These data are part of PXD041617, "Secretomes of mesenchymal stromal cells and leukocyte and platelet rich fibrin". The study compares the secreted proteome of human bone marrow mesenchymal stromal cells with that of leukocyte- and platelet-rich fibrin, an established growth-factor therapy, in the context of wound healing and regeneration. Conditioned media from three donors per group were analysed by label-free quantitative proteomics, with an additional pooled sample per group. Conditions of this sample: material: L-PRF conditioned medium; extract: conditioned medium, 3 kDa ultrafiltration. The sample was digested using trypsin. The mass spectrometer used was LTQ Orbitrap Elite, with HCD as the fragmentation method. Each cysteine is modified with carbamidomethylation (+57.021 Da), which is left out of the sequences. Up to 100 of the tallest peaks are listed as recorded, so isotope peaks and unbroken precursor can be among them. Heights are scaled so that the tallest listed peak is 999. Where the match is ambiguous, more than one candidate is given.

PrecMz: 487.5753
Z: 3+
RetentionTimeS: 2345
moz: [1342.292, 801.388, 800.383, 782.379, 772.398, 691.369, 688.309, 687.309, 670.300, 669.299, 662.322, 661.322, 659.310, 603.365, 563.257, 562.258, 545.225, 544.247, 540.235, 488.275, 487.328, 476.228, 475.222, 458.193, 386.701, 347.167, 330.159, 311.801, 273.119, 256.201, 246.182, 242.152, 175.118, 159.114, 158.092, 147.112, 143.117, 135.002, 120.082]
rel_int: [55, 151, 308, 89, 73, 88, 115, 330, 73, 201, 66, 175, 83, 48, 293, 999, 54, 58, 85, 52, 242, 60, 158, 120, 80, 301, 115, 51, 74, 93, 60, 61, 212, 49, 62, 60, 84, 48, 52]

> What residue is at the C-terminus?
R (arginine).

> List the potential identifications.
LSDHSFLVSQGDR
Estimated confidence: secure, 99%

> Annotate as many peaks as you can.
| m/z | ion |
|---|---|
| 562.258 | y5+ |
| 687.309 | b6+ |
| 800.383 | b7+ |
| 347.167 | y3+ |
| 563.257 | y5+ M+1 |
| 175.118 | y1+ |
| 669.299 | b6-H2O+ |
| 661.322 | y6+ |
| 475.222 | y4+ |
| 801.388 | b7+ M+1 |
| 458.193 | y4-NH3+ |
| 688.309 | b6+ M+1 |
| 782.379 | b7-H2O+ |
| 540.235 | b5+ |
| 659.310 | a6+ |
| 273.119 | y2-NH3+ |
| 772.398 | a7+ |
| 670.300 | b6-H2O+ M+1 |
| 662.322 | y6+ M+1 |
| 158.092 | y1-NH3+ |
| 476.228 | y4+ M+1 |
| 544.247 | y5-H2O+ |
| 545.225 | y5-NH3+ |
| 120.082 | imm. F |

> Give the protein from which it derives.
von Willebrand factor (VWF, P04275), residues 1585 to 1597.

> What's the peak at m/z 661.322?
The ion y6+ gives the peak at m/z 661.322; it corresponds to the last 6 residues (VSQGDR), charge 1+.